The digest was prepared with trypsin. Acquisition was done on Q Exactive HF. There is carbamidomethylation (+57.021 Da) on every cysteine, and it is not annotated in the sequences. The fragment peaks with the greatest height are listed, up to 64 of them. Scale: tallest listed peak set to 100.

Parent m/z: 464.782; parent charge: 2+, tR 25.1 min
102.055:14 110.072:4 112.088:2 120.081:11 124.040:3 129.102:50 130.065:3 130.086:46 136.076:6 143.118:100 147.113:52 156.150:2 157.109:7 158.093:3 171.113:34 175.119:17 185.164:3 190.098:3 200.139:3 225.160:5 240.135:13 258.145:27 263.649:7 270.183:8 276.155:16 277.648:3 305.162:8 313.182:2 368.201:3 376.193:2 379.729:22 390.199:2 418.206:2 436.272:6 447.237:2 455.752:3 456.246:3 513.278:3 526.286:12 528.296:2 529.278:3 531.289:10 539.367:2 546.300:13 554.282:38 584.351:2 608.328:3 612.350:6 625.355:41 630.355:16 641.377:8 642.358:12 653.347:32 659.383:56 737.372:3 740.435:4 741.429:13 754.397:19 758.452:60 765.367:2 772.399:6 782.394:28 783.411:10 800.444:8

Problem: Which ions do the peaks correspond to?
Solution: 147.113: y(1); 276.155: y(2); 390.199: y(3); 546.300: y(4); 659.383: y(5); 758.452: y(6); 379.729: y(6)²⁺; 436.272: y(7)²⁺; 171.113: b(2); 270.183: b(3); 539.367: b(5); 129.102: y(1)-H2O; 130.086: y(1)-NH3; 258.145: y(2)-H2O; 529.278: y(4)-NH3; 641.377: y(5)-H2O; 642.358: y(5)-NH3; 740.435: y(6)-H2O; 741.429: y(6)-NH3; 143.118: a(2); 513.278: internal LRNE; 102.055: E immonium; 112.088: R-NH3 immonium

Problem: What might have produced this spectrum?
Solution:
1. GLVLRNEK (99%)

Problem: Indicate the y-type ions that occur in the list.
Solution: y1, y2, y3, y4, y5, y6 and y7.

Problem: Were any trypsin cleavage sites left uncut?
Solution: The number of missed sites is 1: after R5.

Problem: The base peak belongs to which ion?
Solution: The ion a(2) gives the peak at m/z 143.118; it corresponds to the first 2 residues (GL), charge 1+, minus CO.